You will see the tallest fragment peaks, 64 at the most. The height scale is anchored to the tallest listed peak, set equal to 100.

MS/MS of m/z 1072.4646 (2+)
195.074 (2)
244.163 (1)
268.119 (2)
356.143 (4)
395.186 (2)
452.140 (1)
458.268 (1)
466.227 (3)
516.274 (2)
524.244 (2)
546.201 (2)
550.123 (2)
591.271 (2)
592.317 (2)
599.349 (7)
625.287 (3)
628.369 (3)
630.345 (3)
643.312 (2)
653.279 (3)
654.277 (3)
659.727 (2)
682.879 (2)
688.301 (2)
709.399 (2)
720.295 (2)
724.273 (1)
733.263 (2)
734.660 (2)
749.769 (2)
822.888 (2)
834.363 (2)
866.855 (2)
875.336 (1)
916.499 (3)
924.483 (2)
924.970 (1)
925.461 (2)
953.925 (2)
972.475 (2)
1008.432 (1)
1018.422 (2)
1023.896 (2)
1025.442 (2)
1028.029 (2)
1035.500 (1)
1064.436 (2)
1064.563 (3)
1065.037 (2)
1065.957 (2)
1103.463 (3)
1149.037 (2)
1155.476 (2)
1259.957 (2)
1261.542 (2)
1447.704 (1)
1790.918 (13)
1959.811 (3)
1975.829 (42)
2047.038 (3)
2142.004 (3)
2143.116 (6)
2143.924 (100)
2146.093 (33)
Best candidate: PAPEEEMDEC(+57.02)EQALAAEPK (prob. 45%)
Observed mass: 2142.915 Da
Peaks accounted for: {"244.16": "y2+", "628.37": "y6+", "1975.83": "y17+", "395.19": "b4+", "524.24": "b5+", "653.28": "b6+", "866.86": "y15-NH3++", "625.29": "a6+", "2143.92": "prec+"}

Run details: This sample is of Mus musculus origin. Recorded for this sample: material: sperm from caudal epididymis; time: 8 weeks old; multiplexed genotypes: Tmem232 knockout and wild type. The digestion used trypsin. Mass spectrometer used: timsTOF Pro. The peak lists were processed by MaxQuant, which moves fragments of known charge to their 1+ m/z.